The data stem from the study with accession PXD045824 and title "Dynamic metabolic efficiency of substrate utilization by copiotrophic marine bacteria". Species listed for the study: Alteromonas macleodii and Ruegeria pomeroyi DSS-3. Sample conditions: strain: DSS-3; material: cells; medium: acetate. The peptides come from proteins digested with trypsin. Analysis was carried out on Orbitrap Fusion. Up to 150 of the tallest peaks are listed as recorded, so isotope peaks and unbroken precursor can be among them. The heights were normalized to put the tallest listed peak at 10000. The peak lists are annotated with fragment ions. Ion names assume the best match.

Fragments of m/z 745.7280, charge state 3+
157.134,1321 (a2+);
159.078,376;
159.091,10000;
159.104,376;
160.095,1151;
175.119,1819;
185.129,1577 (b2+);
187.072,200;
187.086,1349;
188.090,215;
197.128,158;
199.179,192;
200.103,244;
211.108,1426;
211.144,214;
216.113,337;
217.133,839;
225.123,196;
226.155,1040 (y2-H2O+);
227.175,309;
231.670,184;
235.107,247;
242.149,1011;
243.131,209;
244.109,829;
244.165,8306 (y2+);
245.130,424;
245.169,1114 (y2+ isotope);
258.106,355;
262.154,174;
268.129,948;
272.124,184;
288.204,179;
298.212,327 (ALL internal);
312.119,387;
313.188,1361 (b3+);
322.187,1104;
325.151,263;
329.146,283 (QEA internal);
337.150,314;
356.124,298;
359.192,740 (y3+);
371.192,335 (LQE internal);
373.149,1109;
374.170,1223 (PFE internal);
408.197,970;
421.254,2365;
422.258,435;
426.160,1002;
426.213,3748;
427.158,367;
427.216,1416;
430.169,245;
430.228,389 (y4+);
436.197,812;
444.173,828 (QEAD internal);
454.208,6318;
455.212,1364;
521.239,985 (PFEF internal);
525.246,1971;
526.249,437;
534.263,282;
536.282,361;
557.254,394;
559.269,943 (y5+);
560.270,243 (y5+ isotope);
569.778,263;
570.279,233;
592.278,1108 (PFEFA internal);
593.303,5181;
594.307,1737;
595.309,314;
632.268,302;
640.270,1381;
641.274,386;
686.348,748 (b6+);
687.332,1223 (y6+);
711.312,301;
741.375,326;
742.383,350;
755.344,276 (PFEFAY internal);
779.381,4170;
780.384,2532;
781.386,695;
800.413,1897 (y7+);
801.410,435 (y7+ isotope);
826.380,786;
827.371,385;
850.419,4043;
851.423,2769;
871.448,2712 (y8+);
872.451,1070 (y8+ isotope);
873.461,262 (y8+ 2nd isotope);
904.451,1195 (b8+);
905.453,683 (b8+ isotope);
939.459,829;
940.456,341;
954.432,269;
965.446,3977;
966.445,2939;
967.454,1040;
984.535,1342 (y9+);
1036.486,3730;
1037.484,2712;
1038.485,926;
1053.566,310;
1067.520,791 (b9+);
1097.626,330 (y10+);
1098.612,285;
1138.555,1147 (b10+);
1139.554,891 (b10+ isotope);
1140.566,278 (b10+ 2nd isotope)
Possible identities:
1. LAQPFEFAYALLALQEADPK (prob. 99%)
Theoretical neutral mass: 2234.1623 Da
Intensity explained: 29%
Source protein: Peptidoglycan binding protein, putative (SPO1929, Q5LS41)
Position in protein: 451-470
Stretches of unproven order: L1-A2, P4-E6, F7-A8, P19-K20